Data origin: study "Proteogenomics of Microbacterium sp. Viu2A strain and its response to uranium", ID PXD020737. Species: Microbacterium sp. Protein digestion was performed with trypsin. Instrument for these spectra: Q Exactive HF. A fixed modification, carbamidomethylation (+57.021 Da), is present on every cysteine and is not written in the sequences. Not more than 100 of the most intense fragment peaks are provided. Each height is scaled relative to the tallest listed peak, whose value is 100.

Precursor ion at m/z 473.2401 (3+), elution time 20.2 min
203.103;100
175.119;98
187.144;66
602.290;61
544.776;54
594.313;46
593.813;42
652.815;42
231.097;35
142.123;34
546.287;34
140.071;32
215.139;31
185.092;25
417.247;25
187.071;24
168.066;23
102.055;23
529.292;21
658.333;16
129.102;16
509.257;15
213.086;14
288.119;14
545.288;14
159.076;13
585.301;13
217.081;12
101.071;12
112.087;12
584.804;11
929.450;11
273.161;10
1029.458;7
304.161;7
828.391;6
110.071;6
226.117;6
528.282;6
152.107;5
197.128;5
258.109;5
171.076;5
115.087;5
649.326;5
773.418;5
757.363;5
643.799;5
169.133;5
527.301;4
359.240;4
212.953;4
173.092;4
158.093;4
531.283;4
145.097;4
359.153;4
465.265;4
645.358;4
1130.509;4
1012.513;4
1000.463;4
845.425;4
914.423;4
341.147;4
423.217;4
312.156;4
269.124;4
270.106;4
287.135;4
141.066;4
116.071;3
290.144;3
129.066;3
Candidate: ITDAATANDVRDR (confidence 99%)
Elemental formula: C56H96N20O23 | Monoisotopic mass: 1416.6957 Da | Bonds covered: 8 of 12 | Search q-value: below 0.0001 | Order not shown by the fragments: A5-T6, A7-D9, V10-R11
Annotation:
m/z 175.119: y1
m/z 187.144: a2
m/z 602.290: y11(2+)
m/z 544.776: y10(2+)
m/z 652.815: y12(2+)
m/z 215.139: b2
m/z 509.257: y9(2+)
m/z 288.119: TDA internal
m/z 112.087: R-NH3 immonium
m/z 929.450: y8-NH3
m/z 273.161: y4(2+)
m/z 828.391: y7-NH3
m/z 197.128: b2-H2O
m/z 258.109: DAA internal
m/z 757.363: y6-NH3
m/z 527.301: y4-H2O
m/z 158.093: y1-NH3
m/z 359.153: TDAA internal
m/z 845.425: y7
m/z 423.217: y7(2+)
m/z 312.156: b3-H2O
m/z 269.124: TAN-H2O internal
m/z 270.106: TDA-H2O internal
m/z 287.135: TAN internal
m/z 290.144: y2
Probable second peptide in the scan: TEEQRQVEIER (3+, m/z 472.91): b2 231.097, y2 304.161, y3 417.247, y4 546.287, y5 645.358, y6 773.418, b8 1000.463